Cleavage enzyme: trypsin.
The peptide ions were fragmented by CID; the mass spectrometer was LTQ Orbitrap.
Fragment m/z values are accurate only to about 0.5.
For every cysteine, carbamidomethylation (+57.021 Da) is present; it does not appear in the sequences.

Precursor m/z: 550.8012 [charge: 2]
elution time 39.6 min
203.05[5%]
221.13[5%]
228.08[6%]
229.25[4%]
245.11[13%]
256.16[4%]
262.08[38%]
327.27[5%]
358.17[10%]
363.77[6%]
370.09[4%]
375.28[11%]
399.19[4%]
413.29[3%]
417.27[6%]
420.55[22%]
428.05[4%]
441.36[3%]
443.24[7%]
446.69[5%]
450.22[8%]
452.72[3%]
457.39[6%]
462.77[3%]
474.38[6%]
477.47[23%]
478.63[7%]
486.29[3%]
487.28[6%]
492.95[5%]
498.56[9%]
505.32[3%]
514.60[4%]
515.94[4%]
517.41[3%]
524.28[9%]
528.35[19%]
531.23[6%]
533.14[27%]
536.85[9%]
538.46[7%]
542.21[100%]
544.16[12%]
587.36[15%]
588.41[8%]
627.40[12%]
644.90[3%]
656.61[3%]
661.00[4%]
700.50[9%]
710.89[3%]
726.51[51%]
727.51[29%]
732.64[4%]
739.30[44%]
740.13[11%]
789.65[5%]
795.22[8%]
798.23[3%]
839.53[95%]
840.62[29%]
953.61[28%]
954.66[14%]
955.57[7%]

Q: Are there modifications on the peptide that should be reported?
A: No, nothing to report.

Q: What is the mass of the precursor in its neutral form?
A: That works out to 1099.588 Da: (m/z − 1.00728) × 2.

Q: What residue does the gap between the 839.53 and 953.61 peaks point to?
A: Difference 114.08, in line with asparagine (N) (residue mass 114.04).

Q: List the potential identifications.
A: RLEVEVLNE
Conf.: 0.99

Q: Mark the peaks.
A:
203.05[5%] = ?
221.13[5%] = ?
228.08[6%] = ?
229.25[4%] = ?
245.11[13%] = y2-NH3
256.16[4%] = ?
262.08[38%] = y2
327.27[5%] = ?
358.17[10%] = y3-NH3
363.77[6%] = ?
370.09[4%] = ?
375.28[11%] = y3
399.19[4%] = b3
413.29[3%] = ?
417.27[6%] = ?
420.55[22%] = b7^2+
428.05[4%] = ?
441.36[3%] = ?
443.24[7%] = ?
446.69[5%] = ?
450.22[8%] = ?
452.72[3%] = ?
457.39[6%] = y4-NH3
462.77[3%] = ?
474.38[6%] = y4
477.47[23%] = b8^2+
478.63[7%] = ?
486.29[3%] = ?
487.28[6%] = ?
492.95[5%] = ?
498.56[9%] = ?
505.32[3%] = ?
514.60[4%] = ?
515.94[4%] = ?
517.41[3%] = ?
524.28[9%] = ?
528.35[19%] = ?
531.23[6%] = ?
533.14[27%] = ?
536.85[9%] = ?
538.46[7%] = ?
542.21[100%] = precursor-H2O^2+
544.16[12%] = ?
587.36[15%] = ?
588.41[8%] = ?
627.40[12%] = b5
644.90[3%] = ?
656.61[3%] = ?
661.00[4%] = ?
700.50[9%] = ?
710.89[3%] = ?
726.51[51%] = b6
727.51[29%] = b6 isotope
732.64[4%] = ?
739.30[44%] = ?
740.13[11%] = ?
789.65[5%] = ?
795.22[8%] = ?
798.23[3%] = ?
839.53[95%] = b7
840.62[29%] = b7 isotope
953.61[28%] = b8
954.66[14%] = b8 isotope
955.57[7%] = ?

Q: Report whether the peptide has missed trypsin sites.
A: 1, namely after R1.

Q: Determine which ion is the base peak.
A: The m/z 542.21 peak is precursor-H2O^2+, meaning the whole peptide after loss of water.

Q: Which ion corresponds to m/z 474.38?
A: Assignment for m/z 474.38: y4, i.e. the last 4 residues (VLNE), charge 1+.

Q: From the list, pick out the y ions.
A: y2, y3 and y4.